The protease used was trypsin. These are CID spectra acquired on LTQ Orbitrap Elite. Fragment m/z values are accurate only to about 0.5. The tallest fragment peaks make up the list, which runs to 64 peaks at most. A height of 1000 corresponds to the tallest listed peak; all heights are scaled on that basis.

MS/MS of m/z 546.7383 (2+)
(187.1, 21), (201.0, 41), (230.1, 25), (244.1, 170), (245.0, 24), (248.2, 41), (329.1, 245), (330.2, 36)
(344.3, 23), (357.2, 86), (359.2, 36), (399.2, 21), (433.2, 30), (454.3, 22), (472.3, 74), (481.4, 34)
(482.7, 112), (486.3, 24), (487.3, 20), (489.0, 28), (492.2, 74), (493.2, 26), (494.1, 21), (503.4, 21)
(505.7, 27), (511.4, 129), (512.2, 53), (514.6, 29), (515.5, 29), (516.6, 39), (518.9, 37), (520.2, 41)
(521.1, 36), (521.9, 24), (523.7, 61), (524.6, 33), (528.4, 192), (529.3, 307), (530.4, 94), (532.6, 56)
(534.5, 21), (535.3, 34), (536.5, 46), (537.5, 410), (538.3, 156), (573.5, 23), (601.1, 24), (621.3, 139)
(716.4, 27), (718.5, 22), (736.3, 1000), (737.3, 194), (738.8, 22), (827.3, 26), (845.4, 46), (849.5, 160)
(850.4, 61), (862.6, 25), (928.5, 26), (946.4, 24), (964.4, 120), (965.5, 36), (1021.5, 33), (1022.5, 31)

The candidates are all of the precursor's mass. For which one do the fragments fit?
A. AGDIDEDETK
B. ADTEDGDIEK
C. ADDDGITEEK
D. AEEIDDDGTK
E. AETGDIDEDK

AGDIDEDETK, candidate A. Series b and y, matched ions: 16 for A, 5 for B, 4 for C, 8 for D and 6 for E.

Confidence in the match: 0.99
Fragment annotation: 230.1 (y2-H2O); 244.1 (b3); 248.2 (y2); 329.1 (a4); 357.2 (b4); 359.2 (y3-H2O); 454.3 (b5-H2O); 472.3 (b5); 482.7 (y8++); 492.2 (y4); 493.2 (y4 13C); 511.4 (y9++); 537.5 (parent-H2O++); 621.3 (y5); 716.4 (b7); 736.3 (y6); 737.3 (y6 13C); 827.3 (b8-H2O); 845.4 (b8); 849.5 (y7); 850.4 (y7 13C); 928.5 (b9-H2O); 964.4 (y8); 965.5 (y8 13C); 1021.5 (y9)